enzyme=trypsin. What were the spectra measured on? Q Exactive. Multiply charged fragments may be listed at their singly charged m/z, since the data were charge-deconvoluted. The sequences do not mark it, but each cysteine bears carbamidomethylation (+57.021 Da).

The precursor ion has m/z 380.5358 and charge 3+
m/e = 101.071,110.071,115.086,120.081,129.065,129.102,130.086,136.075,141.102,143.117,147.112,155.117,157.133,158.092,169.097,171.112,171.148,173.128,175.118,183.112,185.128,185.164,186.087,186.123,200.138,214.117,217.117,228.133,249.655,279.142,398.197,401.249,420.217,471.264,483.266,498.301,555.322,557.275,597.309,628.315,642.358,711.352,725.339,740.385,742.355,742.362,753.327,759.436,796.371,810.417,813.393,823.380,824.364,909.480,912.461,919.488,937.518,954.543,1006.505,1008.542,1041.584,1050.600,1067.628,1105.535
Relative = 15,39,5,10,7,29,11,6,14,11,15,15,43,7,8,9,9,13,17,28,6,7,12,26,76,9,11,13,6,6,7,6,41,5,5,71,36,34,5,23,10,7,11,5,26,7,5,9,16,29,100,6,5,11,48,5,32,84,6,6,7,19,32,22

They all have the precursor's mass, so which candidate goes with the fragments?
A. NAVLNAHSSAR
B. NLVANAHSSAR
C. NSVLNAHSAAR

NLVANAHSSAR (B).

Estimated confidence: confident, 99%
Peak labels: 110.071 is imm(H), 158.092 is y1-NH3, 175.118 is y1, 200.138 is a2, 228.133 is b2, 279.142 is y5^2+, 398.197 is y8-H2O^2+, 420.217 is y4, 557.275 is y5, 628.315 is y6, 742.362 is y7, 796.371 is y8-NH3, 813.393 is y8, 912.461 is y9